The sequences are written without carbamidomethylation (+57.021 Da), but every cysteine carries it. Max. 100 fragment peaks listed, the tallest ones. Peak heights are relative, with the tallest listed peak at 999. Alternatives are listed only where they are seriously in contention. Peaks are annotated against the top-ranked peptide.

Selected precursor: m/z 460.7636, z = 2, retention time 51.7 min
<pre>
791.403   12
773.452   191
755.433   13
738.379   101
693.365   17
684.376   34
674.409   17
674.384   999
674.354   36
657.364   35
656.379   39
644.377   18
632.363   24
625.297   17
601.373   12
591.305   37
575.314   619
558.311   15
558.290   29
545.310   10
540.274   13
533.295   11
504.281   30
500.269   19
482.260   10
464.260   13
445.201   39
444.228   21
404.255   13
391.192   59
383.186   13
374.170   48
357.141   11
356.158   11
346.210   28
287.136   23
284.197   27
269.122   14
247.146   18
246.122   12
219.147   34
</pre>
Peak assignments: y6+ 674.38; y5+ 575.31; y7+ 773.45; y3+ 391.19; y3-NH3+ 374.17; y6-H2O+ 656.38; y4-NH3+ 445.20; y6-NH3+ 657.36; a2+ 219.15; y5-NH3+ 558.29; b3+ 346.21; internal VIA 284.20; y2-NH3+ 287.14; b2+ 247.15; y7-H2O+ 755.43
Call: FVVIASER
Probability: 0.99
Molecular formula: C42H69N11O12 | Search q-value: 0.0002 | Species: Schizosaccharomyces pombe | Observed mass: 919.513 Da

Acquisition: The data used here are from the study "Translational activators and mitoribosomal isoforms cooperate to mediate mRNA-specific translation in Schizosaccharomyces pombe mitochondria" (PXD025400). Sample: Schizosaccharomyces pombe 927. Recorded for this sample: material: mitochondria; extract: anti-cMyc immunoprecipitate. For digestion, trypsin was used. Run on timsTOF Pro.